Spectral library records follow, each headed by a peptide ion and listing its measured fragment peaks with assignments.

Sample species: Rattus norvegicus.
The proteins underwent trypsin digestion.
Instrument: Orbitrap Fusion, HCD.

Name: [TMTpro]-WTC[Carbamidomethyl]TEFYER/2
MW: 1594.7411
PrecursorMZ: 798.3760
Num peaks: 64
120.0809 20 immonium F
136.0759 33 immonium Y
159.0917 9 immonium W
173.5019 26
175.1191 78 y1
179.1699 11
230.1703 74
232.1770 15
233.1804 29
248.1938 13
262.0857 8
265.1184 10
283.1443 9
287.1352 15 y2-NH3
293.1134 9
305.2146 72 intact tag
322.2413 9
323.2253 14
348.2567 18
372.7035 11
388.2883 20
406.2621 8
419.2576 15
440.2829 18
450.1988 12 y3-NH3
451.3201 100
463.2991 20 a1
468.2780 34
476.2682 11
491.2941 21 b1
522.3571 36
566.3470 10
569.3250 9
592.3417 14 b2
597.3212 26
614.2938 44 y4
647.4410 11
648.3703 10
648.4448 11
668.3577 40
685.4205 22
734.4807 35
743.3367 10 y5
752.3724 9 b3
781.4416 25
814.4629 14
844.3853 9 y6
910.4840 37
928.5531 9
954.4677 8 a5
982.4614 31 b5
1073.5480 14
1105.4619 23 y8
1129.5322 13 b6
1291.5431 9
1417.5886 16
1434.6113 63
1434.7615 15
1435.7622 25
1438.6226 42
1438.7726 15
1439.7804 22
1440.7815 28
1441.6327 35
Confidence in the match: 99%

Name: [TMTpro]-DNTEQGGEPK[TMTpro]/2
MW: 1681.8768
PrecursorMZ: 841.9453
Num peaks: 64
173.4974 36
173.5022 33
175.1191 9
221.3313 5
230.1703 25
232.1770 5
233.1804 8
272.1719 6
305.2144 27 intact tag
322.2410 7
388.2876 7
391.2182 5
393.2499 5
417.1900 5
420.2413 27 b1
434.2567 13
442.2729 8
451.3200 16 y1
452.2822 5
508.3013 5
534.2838 15 b2
548.3724 100 y2
551.7517 5
575.3126 41 y8^2
594.2854 11
607.3365 9 a3
617.2999 5
635.3301 11 b3
640.3620 10
641.3654 23
659.4011 5 y3-H2O
696.3524 13
730.3979 20
733.3994 5
734.4355 7 y4
736.3802 7 a4
741.3846 6
764.3735 19 b4
791.4588 15 y5
793.9164 27
813.6293 5
832.9405 9 p-H2O^2
853.0566 5
892.4326 15 b5
919.5141 6 y6
942.0145 5
949.4542 6 b6
1006.4749 12 b7
1010.7003 5
1107.5251 12 a8
1124.0658 5
1135.5177 29 b8
1149.6093 6 y8
1166.5898 6
1255.2385 5
1263.2103 5
1304.6666 5
1401.7526 5
1454.7258 5
1521.7422 8
1525.7622 8
1526.7595 9
1527.7646 20
1603.0825 6
Confidence in the match: 99%